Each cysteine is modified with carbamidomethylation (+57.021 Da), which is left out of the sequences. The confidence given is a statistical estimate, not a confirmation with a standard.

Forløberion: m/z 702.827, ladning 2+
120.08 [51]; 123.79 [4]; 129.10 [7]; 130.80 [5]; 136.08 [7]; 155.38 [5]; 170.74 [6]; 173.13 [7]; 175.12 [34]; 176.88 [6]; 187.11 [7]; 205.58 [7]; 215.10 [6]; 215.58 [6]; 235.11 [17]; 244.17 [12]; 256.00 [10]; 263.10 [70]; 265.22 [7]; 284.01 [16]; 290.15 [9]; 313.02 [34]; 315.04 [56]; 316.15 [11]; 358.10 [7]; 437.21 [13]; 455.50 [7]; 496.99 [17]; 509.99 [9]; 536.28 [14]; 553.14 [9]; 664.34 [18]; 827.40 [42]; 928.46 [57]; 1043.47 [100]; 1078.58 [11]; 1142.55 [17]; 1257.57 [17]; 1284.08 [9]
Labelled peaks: y1 +R = 175.12, y2 +D = 290.15, y3 +F = 437.21, y4 +V = 536.28, y5 +Q = 664.34, y6 +Y = 827.40, y7 +T = 928.46, y8 +D = 1043.47, y9 +V = 1142.55, y10 +D = 1257.57, b2 +FD = 263.10, a2 = 235.11, internal VDT = 316.15, imm(F) = 120.08, imm(Y) = 136.08
Candidate peptides:
- FDVDTYQVFDR | 0.99
PTMs: none
Bonds covered: 10 of 10
Protein match: Protein YIPF1 (YIPF1, Q9Y548)
Measured neutral mass: 1403.639 Da
Order not shown by the fragments: none

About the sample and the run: The sample is from Homo sapiens. Fragmentation: HCD.